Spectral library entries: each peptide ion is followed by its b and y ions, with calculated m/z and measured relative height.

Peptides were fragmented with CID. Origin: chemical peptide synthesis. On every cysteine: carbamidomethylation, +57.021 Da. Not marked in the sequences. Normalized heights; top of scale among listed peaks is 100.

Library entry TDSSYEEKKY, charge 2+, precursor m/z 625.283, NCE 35
182.081	2	y1
217.082	12	b2
304.114	4	b3
310.176	15	y2
430.213	4	y6^2
438.271	23	y3
470.698	2	b8^2
473.729	4	y7^2
517.245	100	y8^2
534.746	20	b9^2
554.209	3	b5
567.314	12	y4
574.759	10	y9^2
683.252	3	b6
696.356	12	y5
812.294	10	b7
859.420	12	y6
940.389	8	b8
946.452	9	y7
1033.484	16	y8
1068.484	7	b9

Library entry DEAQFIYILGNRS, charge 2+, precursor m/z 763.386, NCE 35
245.077	2	b2
262.151	1	y2
316.114	3	b3
376.194	5	y3
433.215	35	y4
444.173	4	b4
546.299	29	y5
591.241	10	b5
605.833	2	y10^2
641.351	5	y11^2
659.383	18	y6
704.325	28	b6
710.865	100	b12^2
822.447	41	y7
867.388	14	b7
935.531	13	y8
980.472	23	b8
1082.599	14	y9
1093.556	34	b9
1150.578	6	b10
1210.658	2	y10
1264.621	2	b11

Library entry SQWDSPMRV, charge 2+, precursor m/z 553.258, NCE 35
216.098	37	b2
274.187	4	y2
402.177	15	b3
405.228	2	y3
445.713	6	y7^2
494.719	50	b8^2
502.281	27	y4
509.742	4	y8^2
517.204	15	b4
589.313	23	y5
604.236	12	b5
704.340	35	y6
832.329	3	b7
890.419	100	y7
988.431	1	b8

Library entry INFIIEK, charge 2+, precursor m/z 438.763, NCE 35
147.113	4	y1
228.134	34	b2
276.155	6	y2
325.200	2	y5^2
375.203	9	b3
389.239	20	y3
488.287	5	b4
502.324	15	y4
601.371	3	b5
649.392	100	y5
730.413	3	b6
763.435	31	y6

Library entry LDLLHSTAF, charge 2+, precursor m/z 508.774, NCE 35
166.086	54	y1
229.118	14	b2
237.123	20	y2
338.171	2	y3
342.202	9	b3
390.716	4	b7^2
394.719	16	y7^2
425.203	12	y4
426.235	46	b8^2
452.232	5	y8^2
455.286	6	b4
562.262	14	y5
592.345	11	b5
675.346	18	y6
679.377	4	b6
780.425	27	b7
788.430	32	y7
851.462	100	b8
903.457	10	y8

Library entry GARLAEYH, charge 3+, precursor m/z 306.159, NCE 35
129.066	14	b2
143.087	3	b3^2
156.077	8	y1
199.629	4	b4^2
224.595	4	y3^2
235.148	69	b5^2
260.114	15	y4^2
285.167	27	b3
299.669	21	b6^2
316.656	2	y5^2
319.140	26	y2
381.201	2	b7^2
394.706	100	y6^2
398.251	13	b4
430.225	38	y7^2
448.183	84	y3
469.288	10	b5
519.220	14	y4

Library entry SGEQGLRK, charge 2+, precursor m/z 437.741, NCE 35
145.061	16	b2
147.113	11	y1
274.103	27	b3
301.193	15	y5^2
303.214	21	y2
364.688	6	b7^2
365.714	25	y6^2
394.225	55	y7^2
402.162	15	b4
416.298	23	y3
459.183	3	b5
473.319	100	y4
572.267	3	b6
601.378	85	y5
728.369	36	b7
730.421	10	y6
787.442	2	y7

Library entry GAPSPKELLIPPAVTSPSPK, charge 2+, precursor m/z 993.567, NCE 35
410.203	2	b5
428.250	2	y4
616.330	2	y6
667.341	4	b7
715.398	2	y7
780.425	6	b8
837.495	7	y16^2
881.011	3	y17^2
883.488	2	y9
893.509	11	b9
920.514	4	b19^2
929.538	12	y18^2
965.056	1	y19^2
980.541	100	y10
1006.593	32	b10
1093.625	20	y11
1206.709	11	y12
1319.793	8	y13
1370.804	1	b14
1448.836	4	y14
1558.884	2	b16

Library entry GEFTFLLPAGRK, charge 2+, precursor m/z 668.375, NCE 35
303.214	2	y2
334.140	5	b3
360.235	3	y3
377.750	6	y7^2
431.272	3	y4
435.187	6	b4
451.285	4	y8^2
501.808	12	y9^2
528.325	100	y5
575.343	19	y10^2
582.256	5	b5
595.322	3	b11^2
639.864	34	y11^2
641.409	43	y6
695.340	11	b6
754.493	42	y7
808.424	11	b7
901.562	22	y8
1002.609	7	y9
1149.678	2	y10
1189.636	4	b11

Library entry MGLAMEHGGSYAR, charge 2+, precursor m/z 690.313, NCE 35
246.156	2	y2
302.153	25	b3
373.190	8	b4
374.180	9	y7^2
385.670	2	b7^2
409.219	4	y3
414.181	1	b8^2
438.702	2	y8^2
486.207	5	b10^2
496.251	6	y4
504.231	20	b5
539.740	48	y10^2
553.273	20	y5
567.739	5	b11^2
596.282	19	y11^2
603.258	3	b12^2
610.294	75	y6
624.793	29	y12^2
633.273	8	b6
747.353	100	y7
770.332	35	b7
827.354	11	b8
876.396	64	y8
884.375	4	b9
971.407	4	b10
1007.436	49	y9
1078.474	18	y10
1134.471	3	b11
1191.557	1	y11
1205.508	8	b12
1248.579	3	y12

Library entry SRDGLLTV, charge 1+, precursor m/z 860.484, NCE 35
244.140	10	b2
332.218	2	y3
359.167	97	b3
416.189	13	b4
502.324	4	y5
529.273	27	b5
617.350	5	y6
642.357	72	b6
743.405	100	b7
773.452	11	y7

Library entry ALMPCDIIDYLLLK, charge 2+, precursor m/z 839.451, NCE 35
316.169	2	b3
373.281	2	y3
486.365	1	y4
649.428	2	y5
681.870	100	y11^2
747.391	34	y12^2
764.455	2	y6
801.363	2	b7
877.539	3	y7
990.623	1	y8
1105.650	2	y9
1265.681	1	y10
1305.622	1	b11
1362.734	24	y11
1531.790	1	b13

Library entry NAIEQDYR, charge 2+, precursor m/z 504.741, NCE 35
175.119	2	y1
186.087	15	b2
299.171	50	b3
338.182	28	y2
355.659	1	y5^2
412.201	12	y6^2
428.214	9	b4
447.719	7	y7^2
453.209	9	y3
556.273	2	b5
581.268	21	y4
671.299	15	b6
710.310	100	y5
823.394	56	y6
834.363	1	b7

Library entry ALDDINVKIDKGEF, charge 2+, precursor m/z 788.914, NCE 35
300.155	8	b3
352.150	2	y3
415.182	43	b4
468.263	3	y8^2
480.245	30	y4
525.285	11	y9^2
528.266	21	b5
581.827	45	y10^2
595.272	40	y5
613.343	7	b11^2
639.340	77	y11^2
641.854	12	b12^2
642.309	20	b6
696.854	90	y12^2
706.375	91	b13^2
708.356	39	y6
741.378	49	b7
753.396	22	y13^2
836.451	100	y7
869.473	7	b8
935.520	37	y8
982.557	44	b9
1049.563	85	y9
1097.584	46	b10
1162.647	25	y10
1225.679	21	b11
1277.674	9	y11
1282.700	7	b12
1392.701	15	y12
1411.743	2	b13